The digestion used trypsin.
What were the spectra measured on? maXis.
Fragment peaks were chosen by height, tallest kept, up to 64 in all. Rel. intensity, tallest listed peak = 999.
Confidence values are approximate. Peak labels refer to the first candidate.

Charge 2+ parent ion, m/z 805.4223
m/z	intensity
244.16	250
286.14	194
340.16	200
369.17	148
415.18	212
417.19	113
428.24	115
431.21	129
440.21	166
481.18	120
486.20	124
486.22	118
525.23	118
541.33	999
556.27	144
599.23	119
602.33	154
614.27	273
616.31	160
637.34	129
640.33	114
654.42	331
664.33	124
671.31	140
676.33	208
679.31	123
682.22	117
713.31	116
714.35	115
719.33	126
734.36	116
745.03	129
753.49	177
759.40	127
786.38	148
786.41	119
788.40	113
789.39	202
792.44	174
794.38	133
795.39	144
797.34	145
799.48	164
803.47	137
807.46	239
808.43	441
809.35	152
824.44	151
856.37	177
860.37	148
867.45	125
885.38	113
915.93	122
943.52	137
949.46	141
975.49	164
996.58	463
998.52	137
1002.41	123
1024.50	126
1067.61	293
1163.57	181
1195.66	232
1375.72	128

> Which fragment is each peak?
244.16 y2, 286.14 b3, 415.18 b4, 486.22 internal-DLEQ, 525.23 b5-H2O, 541.33 y5, 614.27 b6, 654.42 y6, 753.49 y7, 996.58 y9, 1067.61 y10, 1195.66 y11

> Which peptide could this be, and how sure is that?
GDLEQANEVLPSIPK, probability 99%

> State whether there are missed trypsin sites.
None.